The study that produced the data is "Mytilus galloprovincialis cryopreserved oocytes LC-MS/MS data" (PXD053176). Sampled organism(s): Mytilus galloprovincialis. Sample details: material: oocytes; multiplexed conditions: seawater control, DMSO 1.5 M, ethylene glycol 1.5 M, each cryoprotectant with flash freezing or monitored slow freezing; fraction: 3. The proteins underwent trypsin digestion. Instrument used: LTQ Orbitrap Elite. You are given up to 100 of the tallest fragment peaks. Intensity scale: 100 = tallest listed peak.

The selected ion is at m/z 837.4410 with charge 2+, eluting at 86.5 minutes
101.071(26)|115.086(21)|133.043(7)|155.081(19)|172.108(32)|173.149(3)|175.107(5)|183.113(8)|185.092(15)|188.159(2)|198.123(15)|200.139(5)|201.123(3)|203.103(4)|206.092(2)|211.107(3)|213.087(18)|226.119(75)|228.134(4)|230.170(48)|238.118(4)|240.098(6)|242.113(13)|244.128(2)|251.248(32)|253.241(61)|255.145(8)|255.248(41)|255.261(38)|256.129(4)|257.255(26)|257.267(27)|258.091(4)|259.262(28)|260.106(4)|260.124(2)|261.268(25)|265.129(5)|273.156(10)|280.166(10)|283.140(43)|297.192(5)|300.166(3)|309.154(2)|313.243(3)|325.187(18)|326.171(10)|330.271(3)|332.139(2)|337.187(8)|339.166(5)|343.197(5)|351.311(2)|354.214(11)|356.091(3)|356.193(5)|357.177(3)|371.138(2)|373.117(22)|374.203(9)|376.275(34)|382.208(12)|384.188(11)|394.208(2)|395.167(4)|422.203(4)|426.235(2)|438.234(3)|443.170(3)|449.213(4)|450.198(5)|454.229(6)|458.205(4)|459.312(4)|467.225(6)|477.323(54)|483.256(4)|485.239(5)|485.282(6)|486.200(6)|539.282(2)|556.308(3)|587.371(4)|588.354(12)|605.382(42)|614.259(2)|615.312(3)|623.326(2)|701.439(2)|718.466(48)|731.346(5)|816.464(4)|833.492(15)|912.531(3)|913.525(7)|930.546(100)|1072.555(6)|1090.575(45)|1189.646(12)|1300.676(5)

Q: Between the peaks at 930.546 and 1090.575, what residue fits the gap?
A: The gap is 160.029, which matches cysteine (C) with carbamidomethylation, residue mass 160.031.

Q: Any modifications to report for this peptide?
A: Yes, the peptide carries carbamidomethylation on C7 and a TMT 6/10/11-plex tag on K13.

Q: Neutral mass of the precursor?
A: 1672.867 Da, i.e. (m/z − 1.00728) × 2.

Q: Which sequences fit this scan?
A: TTGPQVC[Carbamidomethyl]PDLQTK[TMT6plex]
Estimated confidence: 0.99

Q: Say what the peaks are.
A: 101.071 is imm(Q), 133.043 is imm(C(cam)), 175.107 is a2, 185.092 is b2-H2O, 203.103 is b2, 230.170 is cleaved tag, 238.118 is internal-TGP-H2O, 242.113 is b3-H2O, 256.129 is internal-TGP, 260.124 is b3, 283.140 is internal-GPQ, 325.187 is internal-PQV, 326.171 is internal-PDL, 339.166 is b4-H2O, 343.197 is internal-LQT, 357.177 is b4, 373.117 is internal-C[Carbamidomethyl]PD, 376.275 is y1, 382.208 is internal-GPQV, 384.188 is internal-TGPQ, 454.229 is internal-PDLQ, 459.312 is y2-H2O, 467.225 is b5-H2O, 477.323 is y2, 485.239 is b5, 486.200 is internal-C[Carbamidomethyl]PDL, 587.371 is y3-H2O, 588.354 is y3-NH3, 605.382 is y3, 701.439 is y4-NH3, 718.466 is y4, 816.464 is y5-NH3, 833.492 is y5, 912.531 is y6-H2O, 913.525 is y6-NH3, 930.546 is y6, 1090.575 is y7, 1189.646 is y8, 1300.676 is y9-NH3

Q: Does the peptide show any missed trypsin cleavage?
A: The peptide contains none.